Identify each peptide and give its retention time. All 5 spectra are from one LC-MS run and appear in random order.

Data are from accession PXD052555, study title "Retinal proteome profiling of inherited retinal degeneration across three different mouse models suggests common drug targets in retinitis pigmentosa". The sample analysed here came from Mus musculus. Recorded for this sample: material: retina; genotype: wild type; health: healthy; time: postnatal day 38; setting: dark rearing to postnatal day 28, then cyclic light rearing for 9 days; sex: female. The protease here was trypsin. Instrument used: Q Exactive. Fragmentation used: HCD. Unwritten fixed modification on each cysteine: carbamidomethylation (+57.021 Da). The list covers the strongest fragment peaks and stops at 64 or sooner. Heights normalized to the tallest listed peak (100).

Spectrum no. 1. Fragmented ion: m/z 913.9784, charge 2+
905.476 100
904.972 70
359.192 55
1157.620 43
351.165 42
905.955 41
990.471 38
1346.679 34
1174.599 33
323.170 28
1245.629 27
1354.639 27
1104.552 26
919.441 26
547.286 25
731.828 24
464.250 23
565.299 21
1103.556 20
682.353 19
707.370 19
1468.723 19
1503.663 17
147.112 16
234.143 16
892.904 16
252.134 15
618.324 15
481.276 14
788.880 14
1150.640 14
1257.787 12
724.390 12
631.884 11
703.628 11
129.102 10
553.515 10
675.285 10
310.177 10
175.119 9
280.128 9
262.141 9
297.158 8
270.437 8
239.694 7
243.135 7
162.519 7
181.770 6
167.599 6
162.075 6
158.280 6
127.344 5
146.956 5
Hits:
- QPAALTAALAAEDEQLSK (99%)
Ions assigned:
- 129.102: y1-H2O
- 147.112: y1
- 234.143: y2
- 280.128: b3-NH3
- 297.158: b3
- 351.165: b4-NH3
- 464.250: b5-NH3
- 481.276: b5
- 565.299: b6-NH3
- 707.370: b8-NH3
- 724.390: b8
- 904.972: precursor-H2O++
- 905.476: precursor-H2O++ isotope
- 919.441: y8
- 990.471: y9
- 1103.556: y10
- 1104.552: y10 isotope
- 1174.599: y11
- 1245.629: y12
- 1346.679: y13
Retention time: 102.1 min

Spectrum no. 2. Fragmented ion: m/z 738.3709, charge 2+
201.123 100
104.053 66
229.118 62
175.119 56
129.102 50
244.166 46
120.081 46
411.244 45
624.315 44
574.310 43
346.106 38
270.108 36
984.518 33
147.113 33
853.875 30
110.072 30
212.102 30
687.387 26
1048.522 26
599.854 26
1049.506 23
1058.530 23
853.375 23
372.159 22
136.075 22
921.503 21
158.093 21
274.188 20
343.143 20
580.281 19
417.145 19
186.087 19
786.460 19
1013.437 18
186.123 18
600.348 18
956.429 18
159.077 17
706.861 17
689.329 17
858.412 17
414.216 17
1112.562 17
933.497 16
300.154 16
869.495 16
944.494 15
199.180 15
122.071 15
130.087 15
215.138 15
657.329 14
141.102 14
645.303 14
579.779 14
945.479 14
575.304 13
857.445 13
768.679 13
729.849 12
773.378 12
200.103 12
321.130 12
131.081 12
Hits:
- DIAQDM[+15.9949]VLYHVR (99%)
Ions assigned:
- 104.053: immonium M
- 110.072: immonium H
- 136.075: immonium Y
- 158.093: y1-NH3
- 175.119: y1
- 200.103: int AQ
- 201.123: a2
- 229.118: b2
- 274.188: y2
- 300.154: b3
- 411.244: y3
- 414.216: int LYH
- 574.310: y4
- 580.281: y9-NH3++
- 624.315: y10++
- 687.387: y5
- 729.849: precursor-NH3++
- 786.460: y6
- 869.495: y7-CH4SO
- 933.497: y7
- 1048.522: y8
Retention time: 67.3 min

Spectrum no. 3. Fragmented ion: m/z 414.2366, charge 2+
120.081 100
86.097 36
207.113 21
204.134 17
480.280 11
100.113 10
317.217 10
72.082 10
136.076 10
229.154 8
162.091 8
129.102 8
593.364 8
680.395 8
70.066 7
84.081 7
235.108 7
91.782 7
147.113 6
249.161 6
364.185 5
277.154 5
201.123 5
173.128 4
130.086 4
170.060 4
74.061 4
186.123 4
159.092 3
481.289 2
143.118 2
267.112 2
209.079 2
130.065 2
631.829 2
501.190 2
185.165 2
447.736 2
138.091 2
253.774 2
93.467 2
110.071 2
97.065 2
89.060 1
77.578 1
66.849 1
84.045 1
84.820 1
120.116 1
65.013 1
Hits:
- FSIYLGK (99%)
Ions assigned:
- 84.081: immonium K-NH3
- 86.097: immonium L/I
- 120.081: immonium F
- 129.102: y1-H2O
- 130.086: y1-NH3
- 136.076: immonium Y
- 147.113: y1
- 173.128: int SI-CO
- 186.123: y2-H2O
- 201.123: int SI
- 204.134: y2
- 207.113: a2
- 235.108: b2
- 249.161: int IY-CO
- 277.154: int IY
- 317.217: y3
- 364.185: int SIY
- 480.280: y4
- 593.364: y5
- 680.395: y6
Retention time: 78.0 min

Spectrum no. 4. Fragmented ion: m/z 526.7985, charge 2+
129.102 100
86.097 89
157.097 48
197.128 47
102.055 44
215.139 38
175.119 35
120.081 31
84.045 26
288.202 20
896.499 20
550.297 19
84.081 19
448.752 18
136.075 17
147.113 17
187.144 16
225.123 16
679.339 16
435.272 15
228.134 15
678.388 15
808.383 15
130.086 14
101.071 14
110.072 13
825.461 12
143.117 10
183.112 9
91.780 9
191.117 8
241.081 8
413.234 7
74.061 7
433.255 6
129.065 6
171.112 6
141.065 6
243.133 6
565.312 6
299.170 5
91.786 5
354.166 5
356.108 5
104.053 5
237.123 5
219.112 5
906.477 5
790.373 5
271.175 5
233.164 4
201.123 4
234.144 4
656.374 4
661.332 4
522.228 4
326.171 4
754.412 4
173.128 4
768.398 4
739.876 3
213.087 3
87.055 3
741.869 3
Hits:
- GVAFIRFDK (99%)
Ions assigned:
- 84.081: immonium K-NH3
- 86.097: immonium L/I
- 120.081: immonium F
- 129.102: a2
- 130.086: y1-NH3
- 143.117: int VA-CO
- 147.113: y1
- 157.097: b2
- 171.112: int VA
- 191.117: int AF-CO
- 219.112: int AF
- 228.134: b3
- 413.234: y6++
- 448.752: y7++
- 565.312: y4
- 678.388: y5
- 825.461: y6
- 896.499: y7
- 906.477: b8
Probably co-isolated: ELEEDFIR/2 at m/z 525.76, with y1 175.119, b2 243.133, y2 288.202, y3 435.272, y4 550.297, y5 679.339, y6 808.383
Retention time: 72.5 min

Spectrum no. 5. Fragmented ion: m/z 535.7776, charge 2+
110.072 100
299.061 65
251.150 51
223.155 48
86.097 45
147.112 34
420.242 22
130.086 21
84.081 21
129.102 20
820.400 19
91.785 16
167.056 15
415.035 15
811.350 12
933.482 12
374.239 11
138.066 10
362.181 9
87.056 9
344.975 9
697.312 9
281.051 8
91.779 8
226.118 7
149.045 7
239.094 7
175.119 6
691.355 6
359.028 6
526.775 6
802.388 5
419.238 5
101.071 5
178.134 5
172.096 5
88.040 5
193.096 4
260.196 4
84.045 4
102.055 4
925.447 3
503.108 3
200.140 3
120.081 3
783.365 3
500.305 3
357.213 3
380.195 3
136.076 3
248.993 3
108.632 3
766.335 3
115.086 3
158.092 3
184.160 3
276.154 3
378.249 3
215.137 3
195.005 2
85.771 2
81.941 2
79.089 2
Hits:
- HLETTDNIK (99%)
Ions assigned:
- 84.045: immonium E-H2O
- 84.081: immonium K-NH3
- 86.097: immonium L/I
- 87.056: immonium N
- 88.040: immonium D
- 102.055: immonium E
- 110.072: immonium H
- 129.102: y1-H2O
- 130.086: y1-NH3
- 147.112: y1
- 223.155: a2
- 251.150: b2
- 260.196: y2
- 357.213: y3-NH3
- 362.181: b3-H2O
- 374.239: y3
- 380.195: b3
- 526.775: precursor-H2O++
- 691.355: y6
- 697.312: b6
- 783.365: a7
- 802.388: y7-H2O
- 811.350: b7
- 820.400: y7
- 933.482: y8
Retention time: 19.0 min